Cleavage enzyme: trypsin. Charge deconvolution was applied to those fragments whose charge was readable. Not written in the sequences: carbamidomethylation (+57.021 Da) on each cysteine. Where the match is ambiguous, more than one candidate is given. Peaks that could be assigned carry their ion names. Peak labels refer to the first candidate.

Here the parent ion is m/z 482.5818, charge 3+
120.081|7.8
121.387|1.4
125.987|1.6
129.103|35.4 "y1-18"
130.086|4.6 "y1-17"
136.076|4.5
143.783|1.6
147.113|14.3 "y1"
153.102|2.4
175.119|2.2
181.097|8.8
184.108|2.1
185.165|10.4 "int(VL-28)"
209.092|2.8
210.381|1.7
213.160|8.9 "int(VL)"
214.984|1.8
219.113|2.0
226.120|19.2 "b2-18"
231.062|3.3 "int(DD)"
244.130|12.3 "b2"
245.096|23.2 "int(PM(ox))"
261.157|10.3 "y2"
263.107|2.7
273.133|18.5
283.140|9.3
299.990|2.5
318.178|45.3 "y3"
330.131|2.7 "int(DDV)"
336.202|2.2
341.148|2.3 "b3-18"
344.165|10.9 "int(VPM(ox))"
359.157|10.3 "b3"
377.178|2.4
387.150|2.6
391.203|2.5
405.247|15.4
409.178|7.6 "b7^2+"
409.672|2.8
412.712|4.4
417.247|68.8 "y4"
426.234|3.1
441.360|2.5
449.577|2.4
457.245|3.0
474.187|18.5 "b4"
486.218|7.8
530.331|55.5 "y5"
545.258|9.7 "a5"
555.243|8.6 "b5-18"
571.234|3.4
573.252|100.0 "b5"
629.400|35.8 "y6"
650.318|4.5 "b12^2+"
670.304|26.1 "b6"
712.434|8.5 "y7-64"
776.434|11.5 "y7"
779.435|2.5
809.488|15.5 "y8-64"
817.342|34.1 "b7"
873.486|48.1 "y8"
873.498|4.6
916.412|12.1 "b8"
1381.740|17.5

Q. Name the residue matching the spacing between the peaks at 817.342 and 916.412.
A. The gap amounts to 99.070; the matching residue is valine (V) at residue mass 99.068.

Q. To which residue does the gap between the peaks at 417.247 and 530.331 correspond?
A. The two peaks differ by 113.084; this matches leucine or isoleucine (L/I), residue mass 113.084.

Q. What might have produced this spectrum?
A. DKDDVPM(ox)VLVGNK
Match probability: 0.99
Runners-up: nothing close

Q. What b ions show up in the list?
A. b2, b3, b4, b5, b6, b7, b8 and b12.

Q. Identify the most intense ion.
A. m/z 573.252 is identified as b5, representing the first 5 residues (DKDDV), charge 1+.

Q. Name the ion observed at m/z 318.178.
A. The ion y3 gives the peak at m/z 318.178; it corresponds to the last 3 residues (GNK), charge 1+.

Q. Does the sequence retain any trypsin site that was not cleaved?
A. It contains 1, located after K2.